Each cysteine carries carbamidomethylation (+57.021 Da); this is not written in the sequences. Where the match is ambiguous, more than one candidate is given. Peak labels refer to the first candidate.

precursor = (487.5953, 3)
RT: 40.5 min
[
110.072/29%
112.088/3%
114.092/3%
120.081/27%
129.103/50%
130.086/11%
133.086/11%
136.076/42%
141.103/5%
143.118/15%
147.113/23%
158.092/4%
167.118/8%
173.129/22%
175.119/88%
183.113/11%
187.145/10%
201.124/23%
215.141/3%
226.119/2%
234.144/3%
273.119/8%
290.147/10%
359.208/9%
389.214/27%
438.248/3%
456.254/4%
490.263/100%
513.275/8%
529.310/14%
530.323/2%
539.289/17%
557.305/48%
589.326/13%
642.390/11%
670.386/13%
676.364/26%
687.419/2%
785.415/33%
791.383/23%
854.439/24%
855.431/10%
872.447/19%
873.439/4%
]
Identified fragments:
- y1 +R, 175.119
- y2 +D, 290.147
- y3 +V, 389.214
- y4 +T, 490.263
- y5 +V, 589.326
- y6 +S, 676.364
- y7 +D, 791.383
- b4, 456.254
- b5 +T, 557.305
- b6 +I, 670.386
- b7 +D, 785.415
- b8 +S, 872.447
- y1-NH3, 158.092
- y2-NH3, 273.119
- b4-H2O, 438.248
- b5-H2O, 539.289
- b8-H2O, 854.439
- b8-NH3, 855.431
- a5, 529.310
- a6, 642.390
- int VT-CO, 173.129
- int VT-H2O, 183.113
- int TI-CO, 187.145
- int VT, 201.124
- int TI, 215.141
- Imm-R-NH3, 112.088
Leading candidate: RPTTTIDSVTVDR (confident, 99%)
Modifications: none
Precursor mass error: +0.7 ppm
Order not fixed by the main ion series: R1-T4

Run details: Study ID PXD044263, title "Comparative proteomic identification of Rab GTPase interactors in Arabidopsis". organism=Arabidopsis thaliana. Sample conditions: strain: Col-0; material: roots; treatment: naphthyl acetic acid; dose: 5 µM; time: 3 days after treatment (17 days growth); medium: 0.3x Murashige and Skoog, 1% sucrose, liquid; extract: anti-GFP co-immunoprecipitation of crosslinked microsomes. Proteolysis was carried out with trypsin. Acquisition instrument: Q Exactive.